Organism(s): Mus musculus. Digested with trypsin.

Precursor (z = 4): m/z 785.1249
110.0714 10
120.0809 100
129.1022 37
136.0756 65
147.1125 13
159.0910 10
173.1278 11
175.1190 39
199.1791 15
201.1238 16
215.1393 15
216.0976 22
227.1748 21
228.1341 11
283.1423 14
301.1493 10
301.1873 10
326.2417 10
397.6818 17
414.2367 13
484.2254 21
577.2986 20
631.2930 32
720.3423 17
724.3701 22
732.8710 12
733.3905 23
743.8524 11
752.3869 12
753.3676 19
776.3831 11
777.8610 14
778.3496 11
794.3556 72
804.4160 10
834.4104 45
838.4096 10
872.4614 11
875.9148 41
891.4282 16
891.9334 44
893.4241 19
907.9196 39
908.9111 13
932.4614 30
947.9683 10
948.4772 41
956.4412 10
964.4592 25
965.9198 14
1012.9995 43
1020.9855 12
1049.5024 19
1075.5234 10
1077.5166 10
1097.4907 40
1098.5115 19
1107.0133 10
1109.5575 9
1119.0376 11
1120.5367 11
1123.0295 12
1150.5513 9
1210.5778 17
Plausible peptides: {"KGDIYFNSGDLLM(ox)IDRENFVYFH(cam)DR": "60%", "KGDIYFNSGDLLM(ox)IDRENFVYFHD(cam)R": "15%"}
Observed mass: 3136.470 Da
Peaks accounted for, assuming the first: y1 at 175.1190, y3 at 484.2254, y4 at 631.2930, y5 at 794.3556, y5^2 at 397.6818, y6 at 893.4241, y10^2 at 720.3423, y11^2 at 777.8610, y12^2 at 834.4104, y13^2 at 907.9196, y14^2 at 964.4592, y15^2 at 1020.9855, y17^2 at 1107.0133, y18^2 at 1150.5513, b3 at 301.1493, b4 at 414.2367, b5 at 577.2986, b6 at 724.3701, b7 at 838.4096, b10 at 1097.4907, b11 at 1210.5778, b18^2 at 1049.5024, b19^2 at 1123.0295, y13-CH4SO^2 at 875.9148, y14-CH4SO^2 at 932.4614, y17-NH3^2 at 1098.5115, b3-H2O at 283.1423, internal LL-CO at 199.1791, internal LL at 227.1748, imm. H at 110.0714, imm. F at 120.0809, imm. Y at 136.0756